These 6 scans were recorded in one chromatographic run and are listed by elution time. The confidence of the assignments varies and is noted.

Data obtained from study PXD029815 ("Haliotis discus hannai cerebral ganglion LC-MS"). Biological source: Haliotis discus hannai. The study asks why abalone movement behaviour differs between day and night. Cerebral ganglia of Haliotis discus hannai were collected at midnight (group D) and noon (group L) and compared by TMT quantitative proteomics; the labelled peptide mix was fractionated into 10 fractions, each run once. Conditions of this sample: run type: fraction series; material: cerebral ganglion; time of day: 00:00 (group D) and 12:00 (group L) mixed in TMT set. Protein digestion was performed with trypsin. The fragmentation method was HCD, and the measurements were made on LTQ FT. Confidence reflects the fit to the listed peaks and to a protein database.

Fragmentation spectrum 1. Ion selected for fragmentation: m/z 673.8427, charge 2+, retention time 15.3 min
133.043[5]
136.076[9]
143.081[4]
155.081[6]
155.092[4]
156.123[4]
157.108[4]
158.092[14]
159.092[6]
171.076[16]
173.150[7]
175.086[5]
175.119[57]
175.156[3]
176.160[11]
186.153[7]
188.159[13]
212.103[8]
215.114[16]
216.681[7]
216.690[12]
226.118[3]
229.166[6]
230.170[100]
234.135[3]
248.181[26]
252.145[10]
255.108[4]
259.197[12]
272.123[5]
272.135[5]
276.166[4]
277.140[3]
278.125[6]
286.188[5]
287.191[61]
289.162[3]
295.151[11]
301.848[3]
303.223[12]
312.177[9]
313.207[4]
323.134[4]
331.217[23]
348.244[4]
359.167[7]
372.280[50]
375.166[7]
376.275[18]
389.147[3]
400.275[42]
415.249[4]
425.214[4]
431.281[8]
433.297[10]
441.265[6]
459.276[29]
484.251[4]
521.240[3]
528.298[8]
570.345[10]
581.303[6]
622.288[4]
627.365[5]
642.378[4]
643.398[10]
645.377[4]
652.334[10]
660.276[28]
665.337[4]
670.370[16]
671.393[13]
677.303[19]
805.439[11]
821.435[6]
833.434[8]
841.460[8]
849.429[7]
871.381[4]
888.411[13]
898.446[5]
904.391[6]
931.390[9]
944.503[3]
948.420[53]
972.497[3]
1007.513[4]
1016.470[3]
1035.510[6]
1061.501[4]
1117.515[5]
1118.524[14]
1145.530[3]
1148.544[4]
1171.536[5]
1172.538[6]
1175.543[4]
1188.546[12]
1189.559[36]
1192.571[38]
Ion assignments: y1 at 175.119, y2 at 312.177, y6 at 888.411, y7 at 1016.470, b1 at 331.217, b2 at 459.276, b4 at 670.370, b5 at 833.434, b6 at 1035.510, y1-H2O at 157.108, y1-NH3 at 158.092, y2-NH3 at 295.151, y6-NH3 at 871.381, b2-H2O at 441.265, a1 at 303.223, a2 at 431.281, a4 at 642.378, a5 at 805.439, a6 at 1007.513, internal-PNY at 375.166, Imm-Y at 136.076, Imm-W at 159.092, intact tag at 230.170
Sequence: [+229.1629]-TQPNYW[+15.9949]HR - 0.70
Observed mass: 1345.671 Da

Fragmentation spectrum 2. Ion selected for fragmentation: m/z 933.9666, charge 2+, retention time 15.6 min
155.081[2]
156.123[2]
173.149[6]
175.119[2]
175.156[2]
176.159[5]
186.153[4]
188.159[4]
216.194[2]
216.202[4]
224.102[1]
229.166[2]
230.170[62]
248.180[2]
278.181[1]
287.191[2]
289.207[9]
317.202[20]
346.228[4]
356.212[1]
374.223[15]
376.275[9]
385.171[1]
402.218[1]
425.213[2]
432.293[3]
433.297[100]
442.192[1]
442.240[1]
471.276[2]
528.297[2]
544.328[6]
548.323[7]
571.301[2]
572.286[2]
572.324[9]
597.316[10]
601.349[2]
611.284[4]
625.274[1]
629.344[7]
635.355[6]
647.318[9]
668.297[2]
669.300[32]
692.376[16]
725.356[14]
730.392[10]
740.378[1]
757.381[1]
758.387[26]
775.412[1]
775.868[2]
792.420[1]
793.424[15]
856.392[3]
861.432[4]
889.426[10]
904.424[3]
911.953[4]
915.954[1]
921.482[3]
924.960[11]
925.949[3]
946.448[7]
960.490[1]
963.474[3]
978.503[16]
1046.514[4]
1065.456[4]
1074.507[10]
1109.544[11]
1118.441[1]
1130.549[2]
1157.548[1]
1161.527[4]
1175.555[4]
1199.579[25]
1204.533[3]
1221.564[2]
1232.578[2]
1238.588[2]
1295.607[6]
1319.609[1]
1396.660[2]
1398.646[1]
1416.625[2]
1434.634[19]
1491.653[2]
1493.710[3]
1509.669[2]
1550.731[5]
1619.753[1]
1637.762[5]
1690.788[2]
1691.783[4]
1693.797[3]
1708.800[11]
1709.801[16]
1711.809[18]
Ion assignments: y1 at 376.275, y2 at 433.297, y3 at 548.323, y4 at 635.355, y5 at 692.376, y6 at 793.424, y7 at 921.482, y8 at 978.503, y9 at 1109.544, y10 at 1238.588, y11 at 1295.607, y12 at 1396.660, y13 at 1493.710, y14 at 1550.731, y14(2+) at 775.868, b1 at 317.202, b2 at 374.223, b3 at 471.276, b4 at 572.324, b5 at 629.344, b6 at 758.387, b7 at 889.426, b8 at 946.448, b9 at 1074.507, b10 at 1175.555, b11 at 1232.578, b12 at 1319.609, b13 at 1434.634, b14 at 1491.653, y6-H2O at 775.412, y8-H2O at 960.490, y10-NH3 at 1221.564, y10-NH3(2+) at 611.284, b2-H2O at 356.212, b6-H2O at 740.378, b10-H2O at 1157.548, b13-H2O at 1416.625, a1 at 289.207, a2 at 346.228, a4 at 544.328, a5 at 601.349, a6 at 730.392, a7 at 861.432, a9 at 1046.514, parent-H2O(2+) at 924.960, internal-GP at 155.081, internal-PTGE at 385.171, intact tag at 230.170
Sequence: [+229.1629]-SGPTGEMGQTGSDGK[+229.1629] - 0.99
Modified residues: a TMT 6/10/11-plex tag on the N-terminus and a TMT 6/10/11-plex tag on K15 | Error: -0.4 ppm | Cleavages seen: 14 of 14 | Observed mass: 1865.919 Da | Residues whose order the peaks leave open: none

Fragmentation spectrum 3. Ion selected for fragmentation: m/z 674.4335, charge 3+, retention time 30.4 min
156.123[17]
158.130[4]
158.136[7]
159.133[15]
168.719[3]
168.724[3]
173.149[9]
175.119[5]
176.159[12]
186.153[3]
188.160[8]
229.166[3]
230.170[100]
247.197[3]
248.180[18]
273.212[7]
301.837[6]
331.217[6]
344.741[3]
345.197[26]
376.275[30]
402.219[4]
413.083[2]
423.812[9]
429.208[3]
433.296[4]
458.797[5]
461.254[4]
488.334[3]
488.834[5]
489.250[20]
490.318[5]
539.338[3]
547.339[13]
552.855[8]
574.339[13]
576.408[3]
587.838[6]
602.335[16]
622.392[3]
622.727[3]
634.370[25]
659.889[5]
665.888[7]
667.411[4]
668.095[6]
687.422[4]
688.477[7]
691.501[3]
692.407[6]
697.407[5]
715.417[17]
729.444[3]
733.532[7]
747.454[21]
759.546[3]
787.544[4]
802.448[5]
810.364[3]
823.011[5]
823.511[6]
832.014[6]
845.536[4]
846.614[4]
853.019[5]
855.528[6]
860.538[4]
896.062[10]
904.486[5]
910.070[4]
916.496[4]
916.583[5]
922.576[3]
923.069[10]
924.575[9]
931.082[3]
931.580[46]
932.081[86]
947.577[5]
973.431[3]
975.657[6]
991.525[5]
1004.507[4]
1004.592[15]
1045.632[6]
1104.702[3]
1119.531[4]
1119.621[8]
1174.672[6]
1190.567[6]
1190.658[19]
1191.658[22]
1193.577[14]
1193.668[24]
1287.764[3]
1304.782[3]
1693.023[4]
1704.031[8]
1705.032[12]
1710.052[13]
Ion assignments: y1 at 376.275, y2 at 733.532, y3 at 846.614, y3(2+) at 423.812, y4 at 975.657, y4(2+) at 488.334, y5 at 1104.702, y5(2+) at 552.855, y8(2+) at 845.536, b1 at 331.217, b2 at 688.477, b2(2+) at 344.741, b3 at 787.544, b4 at 916.583, b4(2+) at 458.797, b5 at 1045.632, b6 at 1174.672, b6(2+) at 587.838, b7 at 1287.764, b8(2+) at 823.011, a3 at 759.546, parent-H2O(3+) at 668.095, intact tag at 230.170, y4(2+) iso1 at 488.834, b8(2+) iso1 at 823.511
Sequence: [+229.1629]-TK[+229.1629]VEEELK[+229.1629]K[+229.1629] at M+1 - 0.90
Modified residues: a TMT 6/10/11-plex tag on the N-terminus, a TMT 6/10/11-plex tag on K2, a TMT 6/10/11-plex tag on K8 and a TMT 6/10/11-plex tag on K9 | Cleavages seen: 8 of 8 | Observed mass: 2020.279 Da (M+1 peak) | Residues whose order the peaks leave open: none

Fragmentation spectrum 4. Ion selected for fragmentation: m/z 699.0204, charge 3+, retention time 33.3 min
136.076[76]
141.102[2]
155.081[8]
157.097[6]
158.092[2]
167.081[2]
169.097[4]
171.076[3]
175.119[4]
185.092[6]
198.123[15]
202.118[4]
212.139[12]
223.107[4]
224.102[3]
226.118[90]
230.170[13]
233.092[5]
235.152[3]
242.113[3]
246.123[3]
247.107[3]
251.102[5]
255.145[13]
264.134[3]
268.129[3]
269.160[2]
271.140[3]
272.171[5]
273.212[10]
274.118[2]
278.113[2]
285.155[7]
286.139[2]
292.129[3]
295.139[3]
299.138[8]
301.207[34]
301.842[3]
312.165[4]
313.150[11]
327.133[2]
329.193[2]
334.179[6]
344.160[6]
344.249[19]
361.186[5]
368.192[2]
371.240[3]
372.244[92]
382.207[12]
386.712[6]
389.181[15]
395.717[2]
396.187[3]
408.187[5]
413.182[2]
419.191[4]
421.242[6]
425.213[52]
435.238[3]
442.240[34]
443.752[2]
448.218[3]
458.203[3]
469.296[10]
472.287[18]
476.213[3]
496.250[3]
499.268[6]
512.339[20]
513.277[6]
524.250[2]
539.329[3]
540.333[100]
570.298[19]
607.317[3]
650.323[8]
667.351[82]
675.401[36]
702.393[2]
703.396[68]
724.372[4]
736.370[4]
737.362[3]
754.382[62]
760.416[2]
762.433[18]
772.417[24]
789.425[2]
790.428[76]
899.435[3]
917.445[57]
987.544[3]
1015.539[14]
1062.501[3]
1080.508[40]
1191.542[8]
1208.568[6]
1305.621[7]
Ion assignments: y1 at 175.119, y2 at 272.171, y3 at 329.193, y4 at 442.240, y5 at 513.277, y6 at 570.298, y7 at 667.351, y7(2+) at 334.179, y8 at 754.382, y9 at 917.445, y10 at 1080.508, y11 at 1208.568, y12 at 1305.621, b1 at 301.207, b2 at 372.244, b3 at 469.296, b4 at 540.333, b5 at 703.396, b6 at 790.428, b8 at 1015.539, y1-NH3 at 158.092, y2-NH3 at 255.145, y3-NH3 at 312.165, y4-NH3 at 425.213, y5-NH3 at 496.250, y7-NH3 at 650.323, y8-H2O at 736.370, y8-NH3 at 737.362, y9-H2O at 899.435, y10-H2O at 1062.501, y11-NH3 at 1191.542, b6-H2O at 772.417, a1 at 273.212, a2 at 344.249, a4 at 512.339, a5 at 675.401, a6 at 762.433, a8 at 987.544, internal-AP-CO at 141.102, internal-PG at 155.081, internal-SP-CO at 157.097, internal-SP-H2O at 167.081, internal-AP at 169.097, internal-P[+15.9949]G at 171.076, internal-SP at 185.092, internal-PQ-CO at 198.123, internal-YS-CO at 223.107, internal-SPG-H2O at 224.102, internal-PQ at 226.118, internal-YS-H2O at 233.092, internal-SPG at 242.113, internal-YS at 251.102, internal-QY-CO at 264.134, internal-P[+15.9949]GP at 268.129, internal-QY at 292.129, internal-SPQ-H2O at 295.139, internal-YY-CO at 299.138, internal-SPQ at 313.150, internal-YY at 327.133, internal-PQY at 389.181, internal-PGAP[+15.9949]G at 396.187, internal-PAYS at 419.191, internal-YSPQ at 476.213, Imm-Y at 136.076, intact tag at 230.170
Sequence: [+229.1629]-AAPAYSPQYYSPGAP[+15.9949]GPR - 0.90
Modified residues: a TMT 6/10/11-plex tag on the N-terminus and oxidation on P15 | Error: +1.0 ppm | Cleavages seen: 17 of 17 | Observed mass: 2094.039 Da | Residues whose order the peaks leave open: none

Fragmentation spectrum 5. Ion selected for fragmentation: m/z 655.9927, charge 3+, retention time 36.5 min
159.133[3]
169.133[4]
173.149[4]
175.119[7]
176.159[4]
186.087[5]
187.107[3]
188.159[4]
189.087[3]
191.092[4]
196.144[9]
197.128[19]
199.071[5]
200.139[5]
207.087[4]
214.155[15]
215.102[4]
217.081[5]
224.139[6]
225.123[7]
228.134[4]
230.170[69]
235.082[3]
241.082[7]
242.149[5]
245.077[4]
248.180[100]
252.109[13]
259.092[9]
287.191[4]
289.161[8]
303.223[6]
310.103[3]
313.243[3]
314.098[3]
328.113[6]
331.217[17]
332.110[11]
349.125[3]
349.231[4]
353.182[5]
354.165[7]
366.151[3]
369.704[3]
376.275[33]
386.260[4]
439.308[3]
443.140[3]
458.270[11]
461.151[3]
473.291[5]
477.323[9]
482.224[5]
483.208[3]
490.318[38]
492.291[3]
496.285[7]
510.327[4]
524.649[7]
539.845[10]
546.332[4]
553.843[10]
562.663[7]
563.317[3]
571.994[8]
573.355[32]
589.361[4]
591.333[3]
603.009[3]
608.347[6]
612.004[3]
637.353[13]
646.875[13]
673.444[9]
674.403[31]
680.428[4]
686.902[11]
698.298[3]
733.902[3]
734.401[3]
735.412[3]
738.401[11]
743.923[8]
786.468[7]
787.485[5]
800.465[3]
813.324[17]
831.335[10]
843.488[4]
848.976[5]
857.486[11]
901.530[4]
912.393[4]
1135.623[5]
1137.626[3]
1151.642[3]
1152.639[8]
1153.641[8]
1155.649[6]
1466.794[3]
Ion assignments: y1 at 376.275, y2 at 490.318, y3 at 637.353, y4 at 738.401, y4(2+) at 369.704, y8 at 1135.623, b2 at 242.149, b7 at 831.335, y2-NH3 at 473.291, y3-CH4SO at 573.355, y4-CH4SO at 674.403, y5-CH4SO at 787.485, y6-CH4SO at 901.530, b2-H2O at 224.139, b2-NH3 at 225.123, b3-H2O at 353.182, b3-NH3 at 354.165, b4-H2O at 482.224, b4-NH3 at 483.208, b6-H2O at 698.298, b7-H2O at 813.324, b8-H2O at 912.393, a2 at 214.155, internal-SED-H2O at 314.098, internal-SED at 332.110, internal-ESED at 461.151, intact tag at 230.170
Sequence: QIEESEDVANLTM[+15.9949]NK[+229.1629] - 0.90
Modified residues: oxidation on M13 and a TMT 6/10/11-plex tag on K15 | Error: -0.1 ppm | Cleavages seen: 6 of 14 | Observed mass: 1964.956 Da | Residues whose order the peaks leave open: Q1-I2, E3-D7, V8-L11

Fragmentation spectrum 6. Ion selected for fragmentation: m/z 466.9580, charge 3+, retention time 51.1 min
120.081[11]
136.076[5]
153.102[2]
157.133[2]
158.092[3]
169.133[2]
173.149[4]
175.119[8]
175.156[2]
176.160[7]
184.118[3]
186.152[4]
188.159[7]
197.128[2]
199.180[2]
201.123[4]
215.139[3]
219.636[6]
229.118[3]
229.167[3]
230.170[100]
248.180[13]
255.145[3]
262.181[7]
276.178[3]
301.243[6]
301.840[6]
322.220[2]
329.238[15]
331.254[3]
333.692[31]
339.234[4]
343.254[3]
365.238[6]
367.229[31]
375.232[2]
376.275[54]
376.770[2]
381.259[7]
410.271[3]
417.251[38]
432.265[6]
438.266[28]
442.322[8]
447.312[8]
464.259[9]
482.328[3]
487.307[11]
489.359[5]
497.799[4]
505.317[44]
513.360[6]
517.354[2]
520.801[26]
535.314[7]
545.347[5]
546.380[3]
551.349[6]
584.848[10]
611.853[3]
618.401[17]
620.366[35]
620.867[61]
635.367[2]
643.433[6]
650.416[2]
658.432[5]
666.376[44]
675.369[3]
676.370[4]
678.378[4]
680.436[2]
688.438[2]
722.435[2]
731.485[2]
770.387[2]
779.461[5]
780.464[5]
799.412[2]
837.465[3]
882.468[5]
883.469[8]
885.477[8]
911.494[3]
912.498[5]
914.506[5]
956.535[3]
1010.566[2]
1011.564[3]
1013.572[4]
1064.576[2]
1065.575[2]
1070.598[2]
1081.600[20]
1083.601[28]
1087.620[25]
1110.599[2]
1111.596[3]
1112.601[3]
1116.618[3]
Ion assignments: y1 at 376.275, y2 at 505.317, y3 at 618.401, y4 at 731.485, b1 at 367.229, b1(2+) at 184.118, b2 at 438.266, b2(2+) at 219.636, b3 at 551.349, b3(2+) at 276.178, b4 at 666.376, b4(2+) at 333.692, b5 at 779.461, y2-H2O at 487.307, a1 at 339.234, a2 at 410.271, intact tag at 230.170, b5 iso1 at 780.464
Sequence: [+229.1629]-HALDLLEK[+229.1629] at M+2 - 0.99
Modified residues: a TMT 6/10/11-plex tag on the N-terminus and a TMT 6/10/11-plex tag on K8 | Cleavages seen: 7 of 7 | Observed mass: 1397.852 Da (M+2 peak) | Residues whose order the peaks leave open: none